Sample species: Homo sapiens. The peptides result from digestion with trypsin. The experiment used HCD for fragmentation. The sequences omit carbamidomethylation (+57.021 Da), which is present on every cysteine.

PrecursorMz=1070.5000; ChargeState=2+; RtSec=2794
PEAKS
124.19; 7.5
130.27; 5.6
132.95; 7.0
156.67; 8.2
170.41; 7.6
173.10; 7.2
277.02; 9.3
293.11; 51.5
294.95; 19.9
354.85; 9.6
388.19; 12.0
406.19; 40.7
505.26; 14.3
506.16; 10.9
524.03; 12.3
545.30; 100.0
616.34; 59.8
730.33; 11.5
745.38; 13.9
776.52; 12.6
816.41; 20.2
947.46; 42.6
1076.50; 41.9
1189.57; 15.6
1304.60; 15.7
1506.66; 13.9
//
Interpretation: EYIVQDSDIEMAEAPSSVR picked at isotope +1 (confidence 90%)
Mods: none
Explained intensity: 79%
Protein: Zinc finger and SCAN domain-containing protein 5A (ZSCAN5A, Q9BUG6)
Residues whose order the peaks leave open: E1-Y2, D6-S7, P15-R19
Peak identities: 293.11: b2, 388.19: b3-H2O, 406.19: b3, 505.26: b4, 545.30: y5, 616.34: y6, 730.33: b6-H2O, 745.38: y7, 816.41: y8, 947.46: y9, 1076.50: y10, 1189.57: y11, 1304.60: y12, 1506.66: y14